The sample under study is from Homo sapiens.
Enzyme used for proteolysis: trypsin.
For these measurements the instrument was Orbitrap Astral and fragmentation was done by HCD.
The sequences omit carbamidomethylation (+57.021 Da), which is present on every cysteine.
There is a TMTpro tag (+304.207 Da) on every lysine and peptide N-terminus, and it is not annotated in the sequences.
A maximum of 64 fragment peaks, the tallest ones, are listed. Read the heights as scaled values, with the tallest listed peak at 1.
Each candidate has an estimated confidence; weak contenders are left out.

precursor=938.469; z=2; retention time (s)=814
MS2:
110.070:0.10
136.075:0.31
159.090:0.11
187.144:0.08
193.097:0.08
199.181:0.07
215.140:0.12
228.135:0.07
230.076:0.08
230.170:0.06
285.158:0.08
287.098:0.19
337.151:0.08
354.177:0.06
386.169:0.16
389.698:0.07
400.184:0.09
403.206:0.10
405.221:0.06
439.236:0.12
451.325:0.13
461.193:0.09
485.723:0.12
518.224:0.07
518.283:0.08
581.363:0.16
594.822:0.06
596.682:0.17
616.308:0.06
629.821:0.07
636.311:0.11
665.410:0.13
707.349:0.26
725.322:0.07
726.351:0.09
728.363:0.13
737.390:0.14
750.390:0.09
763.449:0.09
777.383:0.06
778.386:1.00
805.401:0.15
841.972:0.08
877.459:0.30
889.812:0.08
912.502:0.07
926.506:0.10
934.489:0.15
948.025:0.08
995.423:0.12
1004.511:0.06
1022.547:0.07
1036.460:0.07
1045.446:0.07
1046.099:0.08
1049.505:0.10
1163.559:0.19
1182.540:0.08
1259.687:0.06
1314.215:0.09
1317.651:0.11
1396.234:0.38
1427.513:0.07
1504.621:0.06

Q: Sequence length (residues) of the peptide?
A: Length: 15 residues.

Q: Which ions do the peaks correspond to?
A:
636.311 → b3
707.349 → b4
778.386 → b5
877.459 → b6
934.489 → b7
1049.505 → b8
1163.559 → b9
750.390 → a5
228.135 → internal-AVG
287.098 → internal-GDN
386.169 → internal-VGDN
400.184 → internal-GDNI
136.075 → imm(Y)

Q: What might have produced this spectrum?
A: DTDAAVGDNIGYITF (98%)

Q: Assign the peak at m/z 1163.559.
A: The signal at m/z 1163.559 is annotated b9: the first 9 residues (DTDAAVGDN), charge 1+.